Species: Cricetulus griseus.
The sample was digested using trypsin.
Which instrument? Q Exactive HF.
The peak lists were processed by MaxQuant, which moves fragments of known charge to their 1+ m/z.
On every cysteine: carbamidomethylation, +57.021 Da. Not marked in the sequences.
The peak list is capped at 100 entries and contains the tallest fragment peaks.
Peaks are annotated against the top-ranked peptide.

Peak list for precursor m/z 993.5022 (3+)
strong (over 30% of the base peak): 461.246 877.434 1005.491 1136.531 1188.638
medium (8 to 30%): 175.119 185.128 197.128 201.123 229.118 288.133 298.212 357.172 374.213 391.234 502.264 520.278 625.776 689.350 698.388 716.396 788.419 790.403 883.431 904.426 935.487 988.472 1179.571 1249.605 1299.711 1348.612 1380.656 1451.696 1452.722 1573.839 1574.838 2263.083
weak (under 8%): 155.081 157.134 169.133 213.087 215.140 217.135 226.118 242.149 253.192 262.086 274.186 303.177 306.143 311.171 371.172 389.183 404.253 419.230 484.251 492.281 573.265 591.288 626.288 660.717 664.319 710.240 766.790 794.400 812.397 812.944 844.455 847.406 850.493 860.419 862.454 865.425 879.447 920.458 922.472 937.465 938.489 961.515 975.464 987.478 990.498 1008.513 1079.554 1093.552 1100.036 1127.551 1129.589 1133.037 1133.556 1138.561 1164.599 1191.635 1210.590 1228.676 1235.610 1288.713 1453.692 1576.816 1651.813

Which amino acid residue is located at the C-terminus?
R = arginine.

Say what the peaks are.
175.12 y1 +R | 303.18 y2 +Q | 374.21 y3 +A | 461.25 y4 +S | 689.35 y6 +VE | 790.40 y7 +T | 877.43 y8 +S | 1005.49 y9 +Q | 1136.53 y10 +M | 1249.61 y11 +L | 1380.66 y12 +M | 1451.70 y13 +A | 1651.81 y15 +TV | 2263.08 y22 | 306.14 b3 +ASF | 419.23 b4 +I | 520.28 b5 +T | 716.40 b7 +PV | 573.27 y5-NH3 | 860.42 y8-NH3 | 988.47 y9-NH3 | 288.13 b3-H2O | 502.26 b5-H2O | 698.39 b7-H2O | 391.23 a4 | 492.28 a5 | 987.48 p-H2O³⁺ | 311.17 internal VPGG

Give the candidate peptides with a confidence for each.
ASFITPVPGGVGPM[+15.9949]TVAMLMQSTVESAQR 95%

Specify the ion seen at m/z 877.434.
The peak at m/z 877.434 comes from y8, that is, the last 8 residues (STVESAQR), charge 1+.

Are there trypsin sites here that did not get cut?
It has none.